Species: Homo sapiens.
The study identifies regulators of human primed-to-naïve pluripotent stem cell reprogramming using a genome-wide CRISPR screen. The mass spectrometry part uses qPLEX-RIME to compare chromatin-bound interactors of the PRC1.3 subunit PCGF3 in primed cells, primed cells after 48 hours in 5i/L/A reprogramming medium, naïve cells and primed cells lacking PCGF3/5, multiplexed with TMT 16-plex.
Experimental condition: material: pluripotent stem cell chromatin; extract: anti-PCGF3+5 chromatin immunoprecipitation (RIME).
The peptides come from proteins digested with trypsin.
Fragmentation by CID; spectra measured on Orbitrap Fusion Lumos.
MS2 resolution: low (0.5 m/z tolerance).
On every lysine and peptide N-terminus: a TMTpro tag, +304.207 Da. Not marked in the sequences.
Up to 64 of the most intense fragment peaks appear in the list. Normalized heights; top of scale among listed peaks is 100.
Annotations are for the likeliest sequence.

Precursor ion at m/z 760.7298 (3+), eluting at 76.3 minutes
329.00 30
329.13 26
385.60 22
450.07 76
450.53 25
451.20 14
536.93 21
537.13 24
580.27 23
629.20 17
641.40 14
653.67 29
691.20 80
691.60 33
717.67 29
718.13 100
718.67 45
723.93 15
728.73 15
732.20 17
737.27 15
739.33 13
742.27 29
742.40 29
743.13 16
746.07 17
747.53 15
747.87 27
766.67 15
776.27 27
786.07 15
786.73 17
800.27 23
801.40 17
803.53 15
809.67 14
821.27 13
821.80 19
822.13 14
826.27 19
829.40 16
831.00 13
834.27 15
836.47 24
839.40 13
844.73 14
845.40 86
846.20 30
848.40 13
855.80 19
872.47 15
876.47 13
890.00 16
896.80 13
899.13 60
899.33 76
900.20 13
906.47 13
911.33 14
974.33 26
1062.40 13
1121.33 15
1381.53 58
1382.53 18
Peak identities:
  629.20 y5
  776.27 y6 +F
  845.40 y7 +S[-18.0106]
  974.33 y8 +E
  1121.33 y9 +F
  1381.53 y11 +PY
  691.20 y11^2+
  329.00 b3^2+ +THN
  385.60 b4^2+ +L
  899.33 b5 +E
  450.07 b5^2+
  580.27 b7^2+ +PY
  653.67 b8^2+ +F
  718.13 b9^2+ +E
  826.27 b11^2+ +S[-18.0106]F
  742.27 a4
  900.20 b5 isotope
  1382.53 y11 isotope
Candidate sequences:
  THNLEPYFES[-18.0106]FINNLR (90%)
Mass error: +0.7 ppm
Bonds covered: 8 of 15
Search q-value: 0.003
Precursor neutral mass: 2279.168 Da